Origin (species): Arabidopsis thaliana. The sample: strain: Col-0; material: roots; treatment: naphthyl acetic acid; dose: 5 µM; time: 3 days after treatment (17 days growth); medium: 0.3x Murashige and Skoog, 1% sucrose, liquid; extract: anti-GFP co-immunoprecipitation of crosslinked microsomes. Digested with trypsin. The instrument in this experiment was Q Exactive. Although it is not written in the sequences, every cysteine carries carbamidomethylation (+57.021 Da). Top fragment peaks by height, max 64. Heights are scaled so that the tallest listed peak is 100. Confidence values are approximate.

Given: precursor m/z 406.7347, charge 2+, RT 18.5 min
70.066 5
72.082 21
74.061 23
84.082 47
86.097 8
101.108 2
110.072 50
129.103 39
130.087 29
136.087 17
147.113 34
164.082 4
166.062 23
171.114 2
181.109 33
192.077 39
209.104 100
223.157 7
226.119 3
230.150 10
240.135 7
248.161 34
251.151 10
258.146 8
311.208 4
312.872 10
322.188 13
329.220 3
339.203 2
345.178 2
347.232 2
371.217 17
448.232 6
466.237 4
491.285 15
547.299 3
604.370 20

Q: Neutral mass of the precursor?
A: 811.455 Da, obtained as 2 × (m/z − 1.00728).

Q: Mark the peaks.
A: y1 (147.113), y2 (248.161), y3 (347.232), y5 (491.285), y6 (604.370), y7²⁺ (371.217), b2 (209.104), b3 (322.188), y1-H2O (129.103), y1-NH3 (130.087), y2-H2O (230.150), y3-H2O (329.220), b5-H2O (448.232), b6-H2O (547.299), a2 (181.109), internal LG (171.114), internal HL-CO (223.157), internal LGS-H2O (240.135), internal HL (251.151), internal LGS (258.146), internal GSVT (345.178), immonium V (72.082), immonium T (74.061), immonium K-NH3 (84.082), immonium L/I (86.097), immonium K (101.108), immonium H (110.072)

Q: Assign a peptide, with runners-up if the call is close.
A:
1. AHLGSVTK (confidence 99%)

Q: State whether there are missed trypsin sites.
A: No site was missed.

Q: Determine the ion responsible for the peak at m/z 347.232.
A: The ion y3 gives the peak at m/z 347.232; it corresponds to the last 3 residues (VTK), charge 1+.

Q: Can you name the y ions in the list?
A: y1, y2, y3, y5, y6 and y7.

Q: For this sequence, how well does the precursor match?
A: The m/z should be 406.7349 in theory, so the error is -0.4 ppm.